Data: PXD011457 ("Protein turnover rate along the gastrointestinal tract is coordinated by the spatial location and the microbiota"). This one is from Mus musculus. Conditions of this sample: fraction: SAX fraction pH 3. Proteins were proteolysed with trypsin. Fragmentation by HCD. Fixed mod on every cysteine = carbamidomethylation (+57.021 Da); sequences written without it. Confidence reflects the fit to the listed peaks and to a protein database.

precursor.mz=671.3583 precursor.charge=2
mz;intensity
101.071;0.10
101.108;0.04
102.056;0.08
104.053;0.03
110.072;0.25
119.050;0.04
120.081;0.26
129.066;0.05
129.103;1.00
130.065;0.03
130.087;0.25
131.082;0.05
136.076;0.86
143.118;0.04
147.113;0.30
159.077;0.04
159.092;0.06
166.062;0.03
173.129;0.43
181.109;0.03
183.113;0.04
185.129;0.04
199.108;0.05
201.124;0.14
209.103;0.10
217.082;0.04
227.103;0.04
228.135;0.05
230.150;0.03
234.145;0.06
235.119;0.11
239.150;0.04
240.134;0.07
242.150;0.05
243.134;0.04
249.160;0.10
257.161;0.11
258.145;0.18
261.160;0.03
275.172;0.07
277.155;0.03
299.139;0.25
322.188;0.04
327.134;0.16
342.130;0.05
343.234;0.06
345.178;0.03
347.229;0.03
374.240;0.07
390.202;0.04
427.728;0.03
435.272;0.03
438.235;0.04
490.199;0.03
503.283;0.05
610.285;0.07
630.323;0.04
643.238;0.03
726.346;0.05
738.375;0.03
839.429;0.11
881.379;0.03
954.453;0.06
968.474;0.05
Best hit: KTDSFFLEVQK
ID confidence: confident, 99%
PTMs: none
Elemental formula: C62H96N14O19
Theoretical neutral mass: 1340.6976 Da
Error: +3.3 ppm
Explained intensity: 42%
Bond coverage: 7 of 10
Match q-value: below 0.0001
Source protein: Zinc finger ZZ-type and EF-hand domain-containing protein 1 (Zzef1, Q5SSH7)
Residues: 2454-2464
Observed mass: 1340.702 Da
Residues whose order the peaks leave open: K1-T2, S4-F6
Ions assigned: 101.071: Imm-Q, 101.108: a(1), 102.056: Imm-E, 120.081: Imm-F, 129.103: y(1)-H2O, 130.087: y(1)-NH3, 147.113: y(1), 230.150: b(2), 257.161: y(2)-H2O, 258.145: y(2)-NH3, 275.172: y(2), 345.178: b(3), 374.240: y(3), 390.202: FLE internal, 503.283: y(4), 726.346: b(6), 839.429: b(7), 968.474: b(8)